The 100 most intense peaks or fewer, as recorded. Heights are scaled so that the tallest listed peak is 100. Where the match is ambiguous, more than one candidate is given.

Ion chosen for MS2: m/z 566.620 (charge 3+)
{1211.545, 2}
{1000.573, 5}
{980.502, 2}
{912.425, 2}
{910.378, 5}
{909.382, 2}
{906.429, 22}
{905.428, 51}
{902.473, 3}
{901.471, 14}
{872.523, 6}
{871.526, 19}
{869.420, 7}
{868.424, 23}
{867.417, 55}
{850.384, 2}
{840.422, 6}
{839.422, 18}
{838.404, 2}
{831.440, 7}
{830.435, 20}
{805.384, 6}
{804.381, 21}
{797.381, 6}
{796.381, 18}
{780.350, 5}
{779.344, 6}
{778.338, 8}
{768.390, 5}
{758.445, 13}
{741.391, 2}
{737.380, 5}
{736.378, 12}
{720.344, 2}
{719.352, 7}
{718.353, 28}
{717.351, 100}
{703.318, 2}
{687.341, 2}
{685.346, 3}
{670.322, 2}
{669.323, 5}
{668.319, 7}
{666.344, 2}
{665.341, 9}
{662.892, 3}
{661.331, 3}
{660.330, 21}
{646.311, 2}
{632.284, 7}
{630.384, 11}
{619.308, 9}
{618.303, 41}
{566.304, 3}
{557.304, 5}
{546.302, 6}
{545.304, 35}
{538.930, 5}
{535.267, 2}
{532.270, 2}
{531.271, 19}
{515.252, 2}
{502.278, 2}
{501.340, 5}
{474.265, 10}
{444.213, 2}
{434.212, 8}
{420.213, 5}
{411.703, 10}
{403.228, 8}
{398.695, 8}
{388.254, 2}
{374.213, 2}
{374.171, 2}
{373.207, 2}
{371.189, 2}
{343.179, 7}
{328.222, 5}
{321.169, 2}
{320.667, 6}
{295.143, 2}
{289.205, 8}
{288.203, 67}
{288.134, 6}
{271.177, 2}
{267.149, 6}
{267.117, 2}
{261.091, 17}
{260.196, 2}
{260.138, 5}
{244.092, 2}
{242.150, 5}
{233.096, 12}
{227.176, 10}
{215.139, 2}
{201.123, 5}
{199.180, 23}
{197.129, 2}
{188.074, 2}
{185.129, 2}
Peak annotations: 288.203 y2, 403.228 y3, 474.265 y4, 545.304 y5, 660.330 y6, 717.351 y7, 830.435 y8, 901.471 y9, 271.177 y2-NH3, 850.384 b7-H2O, 242.150 internal ALG, 244.092 internal GDA, 371.189 internal AADI, 289.205 y2 M+1, 661.331 y6 M+1, 718.353 y7 M+1, 719.352 y7 M+2, 831.440 y8 M+1, 902.473 y9 M+1
Proposed sequence: [+42.0106]-MYKGFQALGDAADIR, probability 0.99
Modified residues: acetylation on the N-terminus; Monoisotopic mass: 1696.8243 Da; Matched intensity: 35%; Backbone bonds with an ion: 8 of 14; Observed mass: 1696.838 Da; Order not fixed by the main ion series: M1-Q6, I14-R15

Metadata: The sample is from Homo sapiens. Experimental condition: material: exosomes (extracellular vesicles) from AML blasts; clinical group: acute myeloid leukemia; method: LC-MS/MS, Q Exactive. Proteins were proteolysed with trypsin. The data were collected using HCD fragmentation.